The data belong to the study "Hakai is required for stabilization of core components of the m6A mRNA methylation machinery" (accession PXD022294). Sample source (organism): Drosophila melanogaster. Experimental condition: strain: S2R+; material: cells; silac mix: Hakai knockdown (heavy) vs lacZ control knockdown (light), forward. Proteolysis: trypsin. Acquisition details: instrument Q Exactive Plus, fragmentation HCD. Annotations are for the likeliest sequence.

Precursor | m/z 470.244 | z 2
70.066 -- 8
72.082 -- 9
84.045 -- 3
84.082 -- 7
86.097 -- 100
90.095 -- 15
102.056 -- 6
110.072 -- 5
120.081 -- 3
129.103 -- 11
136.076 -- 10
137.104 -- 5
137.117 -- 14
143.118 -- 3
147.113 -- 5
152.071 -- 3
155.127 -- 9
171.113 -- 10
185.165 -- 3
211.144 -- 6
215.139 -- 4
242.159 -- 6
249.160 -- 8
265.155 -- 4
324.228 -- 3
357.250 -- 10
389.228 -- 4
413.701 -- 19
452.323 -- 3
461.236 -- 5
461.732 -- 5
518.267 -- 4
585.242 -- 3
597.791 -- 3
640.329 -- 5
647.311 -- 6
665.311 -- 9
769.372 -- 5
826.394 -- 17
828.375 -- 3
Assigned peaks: 155.13 y1 +K(+8); 242.16 y2 +S; 389.23 y3 +F; 640.33 y5 +NH; 769.37 y6 +E; 826.39 y7 +G; 413.70 y7^2; 171.11 b2 +LG; 137.12 y1-18; 143.12 a2; 461.24 parent-18^2; 461.73 parent-17^2; 84.05 E-18 immonium; 86.10 L/I immonium; 102.06 E immonium; 110.07 H immonium; 120.08 F immonium
Candidates:
#1 LGENHFSK(+8), probability 99%
PTMs: a heavy SILAC label on K8; Molecular formula: C35[13C]6H62N10[15N]2O13; Explained intensity: 61%; Measured neutral mass: 938.473 Da; Order not shown by the fragments: N4-H5